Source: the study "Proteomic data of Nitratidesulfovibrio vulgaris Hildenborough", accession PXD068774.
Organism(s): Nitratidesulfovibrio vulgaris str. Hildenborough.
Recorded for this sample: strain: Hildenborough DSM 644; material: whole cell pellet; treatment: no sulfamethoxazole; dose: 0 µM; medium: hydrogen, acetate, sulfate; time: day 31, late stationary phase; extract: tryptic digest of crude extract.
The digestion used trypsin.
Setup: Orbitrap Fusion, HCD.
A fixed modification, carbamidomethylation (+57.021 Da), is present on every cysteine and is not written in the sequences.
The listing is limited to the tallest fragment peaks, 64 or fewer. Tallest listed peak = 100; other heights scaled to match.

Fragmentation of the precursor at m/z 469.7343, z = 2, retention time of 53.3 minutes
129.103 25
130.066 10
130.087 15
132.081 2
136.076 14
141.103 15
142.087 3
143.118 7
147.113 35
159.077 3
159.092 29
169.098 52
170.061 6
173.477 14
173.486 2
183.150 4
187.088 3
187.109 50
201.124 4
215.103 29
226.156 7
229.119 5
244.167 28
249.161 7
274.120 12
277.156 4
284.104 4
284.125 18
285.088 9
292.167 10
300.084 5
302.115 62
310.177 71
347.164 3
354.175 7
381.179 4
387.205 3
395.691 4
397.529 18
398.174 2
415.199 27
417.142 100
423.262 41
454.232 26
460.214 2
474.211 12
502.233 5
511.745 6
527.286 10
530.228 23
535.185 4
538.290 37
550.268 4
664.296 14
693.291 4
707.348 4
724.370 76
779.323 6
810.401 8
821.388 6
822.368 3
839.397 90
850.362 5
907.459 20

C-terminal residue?
Lysine (K)

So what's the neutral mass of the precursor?
The neutral mass is 937.454 Da, from (m/z − 1.00728) × 2.

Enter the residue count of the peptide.
Its length is 7 residues.

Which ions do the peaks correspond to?
147.113 y1+ +K, 310.177 y2+ +Y, 423.262 y3+ +L, 538.290 y4+ +D, 724.370 y5+ +W, 839.397 y6+ +D, 215.103 b2+ +VD, 129.103 y1-H2O+, 130.087 y1-NH3+, 292.167 y2-H2O+, 707.348 y5-NH3+, 354.175 y5-NH3++, 821.388 y6-H2O+, 822.368 y6-NH3+, 187.109 a2+, 201.124 internal DL-CO, 229.119 internal DL, 249.161 internal LY-CO, 274.120 internal DW-CO, 277.156 internal LY, 302.115 internal DW, 415.199 internal WDL, 417.142 internal DWD, 530.228 internal DWDL, 136.076 Y immonium, 159.092 W immonium

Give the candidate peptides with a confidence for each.
VDWDLYK
Assignment confidence: 0.99

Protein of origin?
Heterodisulfide reductase, iron-sulfur-binding subunit, putative (DVU_0849, Q72DT0), residues 74 to 80.

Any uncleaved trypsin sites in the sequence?
No missed sites.